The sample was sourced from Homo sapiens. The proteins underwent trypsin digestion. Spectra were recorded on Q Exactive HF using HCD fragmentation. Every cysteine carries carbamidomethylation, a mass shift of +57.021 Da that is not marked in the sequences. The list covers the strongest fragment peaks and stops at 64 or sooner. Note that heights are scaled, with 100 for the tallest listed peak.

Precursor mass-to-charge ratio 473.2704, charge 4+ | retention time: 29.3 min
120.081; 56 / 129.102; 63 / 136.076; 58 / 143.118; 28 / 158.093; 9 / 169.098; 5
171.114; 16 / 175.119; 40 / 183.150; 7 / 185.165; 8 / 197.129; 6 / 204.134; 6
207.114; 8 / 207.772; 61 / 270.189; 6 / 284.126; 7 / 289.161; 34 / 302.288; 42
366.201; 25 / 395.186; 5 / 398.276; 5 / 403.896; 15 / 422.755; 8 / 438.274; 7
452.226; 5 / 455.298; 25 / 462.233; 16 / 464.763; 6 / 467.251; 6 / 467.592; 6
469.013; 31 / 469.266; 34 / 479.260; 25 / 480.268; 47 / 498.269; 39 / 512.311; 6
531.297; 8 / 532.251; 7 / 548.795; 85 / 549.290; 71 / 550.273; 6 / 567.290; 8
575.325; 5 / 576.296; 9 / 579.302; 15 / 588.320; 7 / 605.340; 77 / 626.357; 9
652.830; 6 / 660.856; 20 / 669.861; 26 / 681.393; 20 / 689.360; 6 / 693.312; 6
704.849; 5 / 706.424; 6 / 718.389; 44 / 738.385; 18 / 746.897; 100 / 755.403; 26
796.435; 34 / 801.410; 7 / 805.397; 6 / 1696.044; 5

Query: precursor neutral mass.
1889.052 Da, calculated as (m/z − 1.00728) × 4.

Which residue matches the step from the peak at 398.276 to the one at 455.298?
It works out to 57.022, which fits glycine (G) (residue mass 57.021).

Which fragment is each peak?
143.118: internal GL-CO
158.093: y1-NH3
169.098: b2-NH3
171.114: internal GL
175.119: y1
284.126: internal GPE
366.201: y9³⁺
398.276: b4
403.896: y10³⁺
422.755: y7²⁺
438.274: b5-NH3
455.298: b5
462.233: y4
469.013: prec-NH3⁴⁺
469.266: prec-NH3⁴⁺ 13C
479.260: y12³⁺
480.268: y8²⁺
498.269: y13³⁺
531.297: y14³⁺
548.795: y9²⁺
605.340: y10²⁺
660.856: y11-H2O²⁺
669.861: y11²⁺
681.393: b7
718.389: y12²⁺
738.385: y13-NH3²⁺
746.897: y13²⁺
796.435: y14²⁺

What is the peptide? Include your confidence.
{"KGLVGPELHDRLLSAER": 0.99}

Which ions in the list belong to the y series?
y1, y4, y7, y8, y9, y10, y11, y12, y13 and y14.